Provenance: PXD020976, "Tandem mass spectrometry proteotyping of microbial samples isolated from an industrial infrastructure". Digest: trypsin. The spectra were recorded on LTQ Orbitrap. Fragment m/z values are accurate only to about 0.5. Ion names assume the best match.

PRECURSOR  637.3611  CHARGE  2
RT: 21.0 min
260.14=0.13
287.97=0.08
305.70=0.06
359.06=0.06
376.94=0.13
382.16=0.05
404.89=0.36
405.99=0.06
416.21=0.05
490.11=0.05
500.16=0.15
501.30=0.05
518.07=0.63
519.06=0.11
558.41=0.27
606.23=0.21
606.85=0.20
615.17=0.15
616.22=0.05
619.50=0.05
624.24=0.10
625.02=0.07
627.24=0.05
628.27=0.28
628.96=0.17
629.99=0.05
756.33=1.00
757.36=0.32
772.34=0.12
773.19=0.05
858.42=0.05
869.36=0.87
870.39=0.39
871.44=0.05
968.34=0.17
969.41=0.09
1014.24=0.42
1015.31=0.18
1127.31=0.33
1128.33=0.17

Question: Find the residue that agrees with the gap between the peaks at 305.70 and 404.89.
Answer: Delta = 99.19; match: valine (V) (residue mass 99.07).

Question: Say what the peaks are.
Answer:
mz,ion
260.14,y(2)
359.06,y(3)
416.21,y(4)
756.33,y(7)
869.36,y(8)
968.34,y(9)
558.41,y(10)(2+)
305.70,b(3)
404.89,b(4)
518.07,b(5)
858.42,b(8)
1014.24,b(10)
1127.31,b(11)
624.24,y(6)-NH3
287.97,b(3)-H2O
500.16,b(5)-H2O
615.17,b(6)-H2O
376.94,a(4)
490.11,a(5)
628.27,prec-H2O(2+)
628.96,prec-NH3(2+)
405.99,b(4)+i
501.30,b(5)-H2O+i
519.06,b(5)+i
616.22,b(6)-H2O+i
757.36,y(7)+i
870.39,y(8)+i
969.41,y(9)+i
1015.31,b(10)+i
1128.33,b(11)+i

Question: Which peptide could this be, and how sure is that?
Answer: GTFVIDPQGVIK
ID confidence: 99%
Runners-up: none

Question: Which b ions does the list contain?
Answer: b3, b4, b5, b8, b10 and b11.

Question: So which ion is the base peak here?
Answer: m/z 756.33 represents y(7), namely the last 7 residues (DPQGVIK), charge 1+.